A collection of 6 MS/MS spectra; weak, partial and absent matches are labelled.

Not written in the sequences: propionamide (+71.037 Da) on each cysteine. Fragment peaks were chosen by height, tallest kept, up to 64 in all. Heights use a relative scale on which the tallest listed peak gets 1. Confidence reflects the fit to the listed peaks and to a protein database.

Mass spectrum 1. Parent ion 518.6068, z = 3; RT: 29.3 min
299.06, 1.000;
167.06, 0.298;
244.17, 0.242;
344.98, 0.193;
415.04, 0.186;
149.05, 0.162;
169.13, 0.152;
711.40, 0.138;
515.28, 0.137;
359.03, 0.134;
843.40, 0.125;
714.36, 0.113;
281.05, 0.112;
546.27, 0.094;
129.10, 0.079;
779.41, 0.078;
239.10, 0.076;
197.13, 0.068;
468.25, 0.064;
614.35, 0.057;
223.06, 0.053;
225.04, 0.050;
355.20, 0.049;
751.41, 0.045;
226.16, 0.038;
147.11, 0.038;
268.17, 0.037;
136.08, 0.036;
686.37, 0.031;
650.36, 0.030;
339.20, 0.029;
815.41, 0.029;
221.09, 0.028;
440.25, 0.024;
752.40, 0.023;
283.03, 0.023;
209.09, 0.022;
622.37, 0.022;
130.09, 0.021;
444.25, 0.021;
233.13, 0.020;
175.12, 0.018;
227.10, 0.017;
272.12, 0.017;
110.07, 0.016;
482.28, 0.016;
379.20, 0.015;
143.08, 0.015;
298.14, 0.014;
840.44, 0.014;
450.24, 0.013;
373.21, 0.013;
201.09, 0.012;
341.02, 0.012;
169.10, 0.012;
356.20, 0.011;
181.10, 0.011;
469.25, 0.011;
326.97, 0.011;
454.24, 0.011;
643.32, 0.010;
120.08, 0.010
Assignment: M[Oxidation]LREPAEPVAAEPK (99%)
Chemical formula: C67H112N18O22S
Bonds covered: 10 of 13
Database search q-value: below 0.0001
Explained peaks: y1 +K 147.11, y2 +P 244.17, y3 +E 373.21, y4 +A 444.25, y5 +A 515.28, y6 +V 614.35, y7 +P 711.40, y7++ 356.20, y8 +E 840.44, b4 546.27, b5 +P 643.32, b6 +A 714.36, b7 +E 843.40, y1-H2O 129.10, y1-NH3 130.09, y2-H2O 226.16, y3-H2O 355.20, b2-CH4SO 197.13, b4-CH4SO 482.28, b6-CH4SO 650.36, b7-CH4SO 779.41, a2 233.13, a6 686.37, a7 815.41, int(PVA) 268.17, int(AAE) 272.12, int(EPA) 298.14, int(PVAA) 339.20, int(PVAAE) 468.25

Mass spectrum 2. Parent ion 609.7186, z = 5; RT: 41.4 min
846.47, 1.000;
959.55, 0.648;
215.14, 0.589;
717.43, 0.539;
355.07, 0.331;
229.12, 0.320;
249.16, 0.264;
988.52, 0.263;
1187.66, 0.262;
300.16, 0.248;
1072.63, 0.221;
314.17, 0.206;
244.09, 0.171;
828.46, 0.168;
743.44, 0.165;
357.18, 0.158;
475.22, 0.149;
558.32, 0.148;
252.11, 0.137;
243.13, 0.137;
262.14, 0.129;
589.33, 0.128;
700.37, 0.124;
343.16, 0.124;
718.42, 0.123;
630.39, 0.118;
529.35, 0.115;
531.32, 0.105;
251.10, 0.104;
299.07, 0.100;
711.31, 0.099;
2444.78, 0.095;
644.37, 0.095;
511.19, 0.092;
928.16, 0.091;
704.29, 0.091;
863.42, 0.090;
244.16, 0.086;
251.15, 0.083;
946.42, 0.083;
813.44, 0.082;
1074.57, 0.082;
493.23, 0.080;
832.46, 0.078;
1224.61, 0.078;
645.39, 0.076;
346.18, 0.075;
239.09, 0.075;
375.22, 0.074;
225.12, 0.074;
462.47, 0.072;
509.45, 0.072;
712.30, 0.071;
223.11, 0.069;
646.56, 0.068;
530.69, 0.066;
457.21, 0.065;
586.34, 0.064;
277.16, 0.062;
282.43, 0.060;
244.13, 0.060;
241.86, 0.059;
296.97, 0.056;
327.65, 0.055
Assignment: VAELYSIHNSGDKSDIQDLLESVRLDK (90%)
Chemical formula: C131H214N36O47
Bonds covered: 10 of 26
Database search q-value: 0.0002
Explained peaks: y2 +DK 262.14, y3 +L 375.22, y4 +R 531.32, y5 +V 630.39, y6 +S 717.43, y7 +E 846.47, y8 +L 959.55, y9 +L 1072.63, y10 +D 1187.66, b3 +VAE 300.16, y2-H2O 244.13, y7-H2O 828.46, int(AEL) 314.17, int(DIQ) 357.18, int(ELYS) 493.23

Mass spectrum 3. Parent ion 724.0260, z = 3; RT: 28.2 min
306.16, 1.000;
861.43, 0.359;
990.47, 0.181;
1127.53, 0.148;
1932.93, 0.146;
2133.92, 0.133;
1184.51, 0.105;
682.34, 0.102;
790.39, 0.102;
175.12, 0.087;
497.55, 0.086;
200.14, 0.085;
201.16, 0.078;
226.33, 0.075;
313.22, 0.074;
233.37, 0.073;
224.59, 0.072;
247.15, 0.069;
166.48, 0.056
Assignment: KALEEETKNHEAQIQDMR (90%)
Chemical formula: C89H148N28O33S
Bonds covered: 8 of 17
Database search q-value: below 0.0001
Explained peaks: y1 +R 175.12, y2 +M 306.16, y6 790.39, y7 +A 861.43, y8 +E 990.47, y9 +H 1127.53, b2 +KA 200.14, b3 +L 313.22, b6-H2O 682.34

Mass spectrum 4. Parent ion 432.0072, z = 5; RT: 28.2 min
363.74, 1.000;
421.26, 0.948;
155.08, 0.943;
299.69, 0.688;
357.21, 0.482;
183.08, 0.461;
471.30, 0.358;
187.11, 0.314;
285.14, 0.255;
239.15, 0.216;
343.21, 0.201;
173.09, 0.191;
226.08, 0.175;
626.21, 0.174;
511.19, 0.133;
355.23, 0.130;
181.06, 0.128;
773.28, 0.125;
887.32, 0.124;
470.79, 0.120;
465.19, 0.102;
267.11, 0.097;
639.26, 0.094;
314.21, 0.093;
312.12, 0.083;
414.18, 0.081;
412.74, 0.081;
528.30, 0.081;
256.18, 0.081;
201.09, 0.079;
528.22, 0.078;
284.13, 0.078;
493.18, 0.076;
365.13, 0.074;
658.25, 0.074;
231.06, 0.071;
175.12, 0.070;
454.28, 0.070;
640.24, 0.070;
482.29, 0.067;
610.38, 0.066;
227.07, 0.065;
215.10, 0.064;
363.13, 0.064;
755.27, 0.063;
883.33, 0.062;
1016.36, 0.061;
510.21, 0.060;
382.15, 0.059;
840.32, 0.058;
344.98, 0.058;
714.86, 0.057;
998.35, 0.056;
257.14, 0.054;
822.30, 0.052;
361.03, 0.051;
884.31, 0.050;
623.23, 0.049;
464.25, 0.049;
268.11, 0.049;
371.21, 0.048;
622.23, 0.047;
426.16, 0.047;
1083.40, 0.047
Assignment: EAENFHEEDDVDVRPARK (90%)
Chemical formula: C90H138N28O34
Bonds covered: 8 of 17
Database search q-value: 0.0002
Explained peaks: y4 471.30, y5++ +R 314.21, y6++ +V 363.74, y7++ +D 421.26, y8++ +V 470.79, y9++ +D 528.30, y12++ +EED 714.86, b2 +EA 201.09, y4-NH3 454.28, y5-NH3 610.38, y6-NH3++ 355.23, y7-NH3++ 412.74, b2-H2O 183.08, b3-H2O 312.12, b4-H2O 426.16, b7-NH3 840.32, b9-H2O 1083.40, a2 173.09, int(DV-CO) 187.11, int(DV) 215.10, int(DD) 231.06, int(VR) 256.18, int(FH-CO) 257.14, int(HE) 267.11, int(FH) 285.14, int(DVR) 371.21, int(FHE) 414.18, int(ENFH) 528.22

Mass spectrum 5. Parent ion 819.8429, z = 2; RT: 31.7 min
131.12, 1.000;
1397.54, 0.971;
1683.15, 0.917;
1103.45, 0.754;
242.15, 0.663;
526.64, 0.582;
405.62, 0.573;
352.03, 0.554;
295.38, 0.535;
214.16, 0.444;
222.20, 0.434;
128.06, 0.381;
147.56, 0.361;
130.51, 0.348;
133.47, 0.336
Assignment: LQCQCQNGGTCDR (60%); none of these (40%)
Explained peaks: y11 1397.54, b2 +LQ 242.15, a2 214.16

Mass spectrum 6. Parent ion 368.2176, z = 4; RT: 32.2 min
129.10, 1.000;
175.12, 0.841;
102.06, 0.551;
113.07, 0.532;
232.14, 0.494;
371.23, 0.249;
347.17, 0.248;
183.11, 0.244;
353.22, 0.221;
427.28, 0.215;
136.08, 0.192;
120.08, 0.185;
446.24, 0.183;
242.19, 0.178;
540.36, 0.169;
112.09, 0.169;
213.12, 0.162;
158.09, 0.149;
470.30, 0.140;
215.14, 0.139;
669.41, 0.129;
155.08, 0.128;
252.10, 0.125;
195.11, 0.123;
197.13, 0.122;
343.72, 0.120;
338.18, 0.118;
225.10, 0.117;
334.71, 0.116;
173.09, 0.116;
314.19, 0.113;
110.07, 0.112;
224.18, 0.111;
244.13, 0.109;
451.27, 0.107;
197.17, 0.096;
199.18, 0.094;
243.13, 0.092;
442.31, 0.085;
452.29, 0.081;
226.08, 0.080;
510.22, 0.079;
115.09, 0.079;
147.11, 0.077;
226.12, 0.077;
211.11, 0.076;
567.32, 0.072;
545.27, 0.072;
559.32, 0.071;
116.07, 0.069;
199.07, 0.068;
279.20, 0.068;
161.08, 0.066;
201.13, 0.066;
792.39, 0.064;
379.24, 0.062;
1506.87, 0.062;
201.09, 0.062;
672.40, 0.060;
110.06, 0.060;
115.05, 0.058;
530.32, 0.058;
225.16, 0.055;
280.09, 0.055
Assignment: KLEVNEAELLRR (99%)
Chemical formula: C63H112N20O20
Bonds covered: 7 of 11
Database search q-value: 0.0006
Explained peaks: y1 +R 175.12, y4++ +LLR 279.20, y5++ +E 343.72, y6++ +A 379.24, b2 +KL 242.19, b3 +E 371.23, b4 +V 470.30, y1-NH3 158.09, y2-NH3 314.19, y3-NH3 427.28, y4-NH3 540.36, y5-NH3 669.41, y5-H2O++ 334.71, b2-H2O 224.18, b2-NH3 225.16, b3-H2O 353.22, b4-H2O 452.29, b5-NH3 567.32, a4 442.31, immonium E 102.06, immonium R-NH3 112.09

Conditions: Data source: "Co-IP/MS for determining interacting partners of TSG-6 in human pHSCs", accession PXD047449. The biological source of the sample is Homo sapiens. Recorded for this sample: material: primary hepatic stellate cells; treatment: recombinant His-tagged TSG-6; time: 2 h; extract: anti-His tag co-immunoprecipitation. The sample was digested using trypsin. The mass spectrometer used was Orbitrap Fusion, with HCD as the fragmentation method.